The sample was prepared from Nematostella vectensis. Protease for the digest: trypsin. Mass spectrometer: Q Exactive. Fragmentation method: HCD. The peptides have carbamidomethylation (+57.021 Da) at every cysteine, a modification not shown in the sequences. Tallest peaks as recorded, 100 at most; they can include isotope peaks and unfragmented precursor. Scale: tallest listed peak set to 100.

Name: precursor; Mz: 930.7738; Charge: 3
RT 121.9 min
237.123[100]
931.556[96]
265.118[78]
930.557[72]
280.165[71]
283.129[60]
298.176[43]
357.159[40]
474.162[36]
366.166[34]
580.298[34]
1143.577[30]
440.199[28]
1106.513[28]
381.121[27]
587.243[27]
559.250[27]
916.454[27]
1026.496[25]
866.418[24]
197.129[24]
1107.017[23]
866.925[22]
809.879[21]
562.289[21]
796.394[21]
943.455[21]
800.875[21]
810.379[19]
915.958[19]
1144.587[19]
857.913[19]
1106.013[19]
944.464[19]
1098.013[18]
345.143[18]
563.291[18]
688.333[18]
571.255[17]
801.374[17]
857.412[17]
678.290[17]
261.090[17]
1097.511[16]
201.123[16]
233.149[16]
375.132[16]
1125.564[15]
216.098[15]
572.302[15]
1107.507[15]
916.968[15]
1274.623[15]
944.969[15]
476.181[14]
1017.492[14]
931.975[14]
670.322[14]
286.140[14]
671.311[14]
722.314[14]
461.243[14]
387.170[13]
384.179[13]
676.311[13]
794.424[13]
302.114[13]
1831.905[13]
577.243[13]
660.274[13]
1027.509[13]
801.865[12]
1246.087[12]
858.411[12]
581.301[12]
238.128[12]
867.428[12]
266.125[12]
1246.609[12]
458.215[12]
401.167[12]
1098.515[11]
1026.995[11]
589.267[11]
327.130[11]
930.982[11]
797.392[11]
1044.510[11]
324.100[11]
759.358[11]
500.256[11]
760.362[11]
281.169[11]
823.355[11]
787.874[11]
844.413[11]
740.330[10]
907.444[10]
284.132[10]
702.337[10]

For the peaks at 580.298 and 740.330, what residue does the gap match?
The gap amounts to 160.032; the matching residue is cysteine (C) with carbamidomethylation at residue mass 160.031.

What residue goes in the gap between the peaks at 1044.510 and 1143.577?
Measured gap 99.067 versus residue mass 99.068: a match to valine (V).

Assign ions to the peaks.
  283.129 y(2)
  384.179 y(3)
  580.298 y(5)
  740.330 y(6)
  796.394 b(7)
  943.455 b(8)
  1044.510 b(9)
  1143.577 b(10)
  572.302 b(10)++
  1274.623 b(11)
  702.337 b(12)++
  759.358 b(13)++
  809.879 b(14)++
  866.418 b(15)++
  915.958 b(16)++
  1106.013 b(19)++
  265.118 y(2)-H2O
  366.166 y(3)-H2O
  562.289 y(5)-H2O
  722.314 y(6)-H2O
  1026.496 b(9)-H2O
  1125.564 b(10)-H2O
  800.875 b(14)-H2O++
  857.412 b(15)-H2O++
  857.913 b(15)-NH3++
  907.444 b(16)-NH3++
  1017.492 b(18)-NH3++
  1097.511 b(19)-NH3++
  1246.087 b(22)-NH3++
  280.165 internal PVT-H2O
  298.176 internal PVT
  327.130 internal ENT-H2O
  345.143 internal ENT
  357.159 internal CPV
  375.132 internal MEN
  381.121 internal GYC
  461.243 internal PVTY
  476.181 internal MENT
  281.169 internal PVT-H2O isotope
  284.132 y(2) isotope
  581.301 y(5) isotope
  797.392 b(7) isotope
  801.374 b(14)-H2O++ isotope
  810.379 b(14)++ isotope
  858.411 b(15)-NH3++ isotope
  866.925 b(15)++ isotope
  867.428 b(15)++ 2nd isotope
  916.454 b(16)++ isotope
  944.464 b(8) isotope
  1027.509 b(9)-H2O isotope
  1098.013 b(19)-NH3++ isotope
  1098.515 b(19)-NH3++ 2nd isotope
  1106.513 b(19)++ isotope
  1107.017 b(19)++ 2nd isotope
  1144.587 b(10) isotope

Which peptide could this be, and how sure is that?
TKHENSVFTVMENTLVGYCPVTYT
Certainty: near certain, 99%
Could also be: -

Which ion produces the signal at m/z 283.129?
Ion: y(2). m/z: 283.129. Corresponds to the last 2 residues (YT), charge 1+.

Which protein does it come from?
Vitellogenin (NEMVEDRAFT_v1g205229, A7S177), residues 217 to 240.

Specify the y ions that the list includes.
y2, y3, y5 and y6.

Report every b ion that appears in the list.
b7, b8, b9, b10, b11, b12, b13, b14, b15, b16 and b19.